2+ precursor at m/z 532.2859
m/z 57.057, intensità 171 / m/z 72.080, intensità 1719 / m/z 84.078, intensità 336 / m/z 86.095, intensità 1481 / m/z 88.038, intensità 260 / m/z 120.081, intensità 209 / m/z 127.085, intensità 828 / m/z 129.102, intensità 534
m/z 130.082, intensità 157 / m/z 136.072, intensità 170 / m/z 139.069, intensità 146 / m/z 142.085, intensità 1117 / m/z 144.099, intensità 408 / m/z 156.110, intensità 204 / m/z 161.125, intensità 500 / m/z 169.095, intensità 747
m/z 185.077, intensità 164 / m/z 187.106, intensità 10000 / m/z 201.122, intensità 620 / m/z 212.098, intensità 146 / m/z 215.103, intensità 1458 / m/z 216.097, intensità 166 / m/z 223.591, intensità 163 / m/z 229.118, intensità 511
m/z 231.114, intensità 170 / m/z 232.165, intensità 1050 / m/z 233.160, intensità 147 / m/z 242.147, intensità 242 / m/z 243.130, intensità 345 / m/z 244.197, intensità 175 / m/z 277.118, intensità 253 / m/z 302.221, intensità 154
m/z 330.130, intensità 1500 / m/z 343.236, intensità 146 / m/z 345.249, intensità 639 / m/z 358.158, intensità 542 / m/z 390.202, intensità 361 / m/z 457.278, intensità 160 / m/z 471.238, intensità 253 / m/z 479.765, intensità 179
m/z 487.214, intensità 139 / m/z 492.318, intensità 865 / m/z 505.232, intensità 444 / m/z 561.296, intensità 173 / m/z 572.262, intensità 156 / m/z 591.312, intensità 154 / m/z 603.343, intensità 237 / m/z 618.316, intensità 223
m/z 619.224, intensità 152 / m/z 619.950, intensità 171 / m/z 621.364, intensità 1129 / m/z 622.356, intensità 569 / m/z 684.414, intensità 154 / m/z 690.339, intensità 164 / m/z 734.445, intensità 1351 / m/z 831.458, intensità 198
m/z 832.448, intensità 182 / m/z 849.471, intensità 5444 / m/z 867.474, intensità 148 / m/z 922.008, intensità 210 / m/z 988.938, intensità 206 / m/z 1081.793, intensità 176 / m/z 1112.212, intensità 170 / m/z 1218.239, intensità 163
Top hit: no peptide assigned

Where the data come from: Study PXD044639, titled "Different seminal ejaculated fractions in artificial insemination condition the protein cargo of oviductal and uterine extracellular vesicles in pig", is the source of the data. The sample under study is from Sus scrofa domesticus. The sample: strain: Large White x Landrace crossbred sows; time: day 6 after onset of estrus or insemination; method: Agilent 6550 Q-TOF, reversed-phase C18, positive ESI, auto MS/MS. Digestion enzyme: trypsin. Fragment ions were generated by CID.